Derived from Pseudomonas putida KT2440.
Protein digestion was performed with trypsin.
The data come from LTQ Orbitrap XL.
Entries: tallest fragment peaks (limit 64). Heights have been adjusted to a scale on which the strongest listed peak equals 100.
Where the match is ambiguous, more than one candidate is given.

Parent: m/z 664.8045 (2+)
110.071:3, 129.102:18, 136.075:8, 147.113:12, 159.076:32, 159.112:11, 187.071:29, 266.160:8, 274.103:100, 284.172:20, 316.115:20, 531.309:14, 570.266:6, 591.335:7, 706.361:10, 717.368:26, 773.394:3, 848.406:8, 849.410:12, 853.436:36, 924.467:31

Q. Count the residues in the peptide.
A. Residue count: 12.

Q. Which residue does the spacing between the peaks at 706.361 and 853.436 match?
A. The interval measures 147.075 and matches phenylalanine (F), residue mass 147.068.

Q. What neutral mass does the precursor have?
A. Multiplying (m/z − 1.00728) by 2 gives a neutral mass of 1327.594 Da.

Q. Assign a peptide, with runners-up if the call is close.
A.
1. TGDMAFDAHVHK (prob. 99%)

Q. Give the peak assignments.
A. 110.07 imm H, 129.10 y1-H2O, 147.11 y1, 159.08 b2, 266.16 y2-H2O, 274.10 b3, 284.17 y2, 591.34 y5, 706.36 y6, 853.44 y7, 924.47 y8
Looks chimeric with: GEEYMGEPMRK (2+), giving 187.07 b2, 316.12 b3, 531.31 y4, 717.37 y6, 848.41 y7